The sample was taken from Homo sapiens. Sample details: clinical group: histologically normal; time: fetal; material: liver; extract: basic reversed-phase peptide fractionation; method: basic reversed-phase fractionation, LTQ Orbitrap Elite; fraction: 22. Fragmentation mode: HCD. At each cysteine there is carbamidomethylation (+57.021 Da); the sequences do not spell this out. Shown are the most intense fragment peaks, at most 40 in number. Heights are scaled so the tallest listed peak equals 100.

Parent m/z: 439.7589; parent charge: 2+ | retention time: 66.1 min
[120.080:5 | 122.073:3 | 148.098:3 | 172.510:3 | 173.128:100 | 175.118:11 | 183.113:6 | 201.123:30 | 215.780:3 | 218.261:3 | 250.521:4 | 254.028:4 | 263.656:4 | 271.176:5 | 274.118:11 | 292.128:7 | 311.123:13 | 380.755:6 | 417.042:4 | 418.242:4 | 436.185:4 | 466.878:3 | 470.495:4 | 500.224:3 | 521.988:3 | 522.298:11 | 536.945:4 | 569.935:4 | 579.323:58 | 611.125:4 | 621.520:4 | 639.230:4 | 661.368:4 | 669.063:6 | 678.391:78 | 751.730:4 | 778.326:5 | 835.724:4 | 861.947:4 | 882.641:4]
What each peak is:
175.118	y1 +R
522.298	y4 +TFV
579.323	y5 +G
678.391	y6 +V
201.123	b2 +TV
661.368	y6-NH3
183.113	b2-H2O
173.128	a2
120.080	imm. F
Suggested sequence: TVVGTFVR (98%)
Modifications: none; Formula: C40H67N11O11; Calculated mass: 877.5022 Da; Share of listed intensity explained: 68%; Backbone bonds with an ion: 4 of 7; Neutral mass: 877.503 Da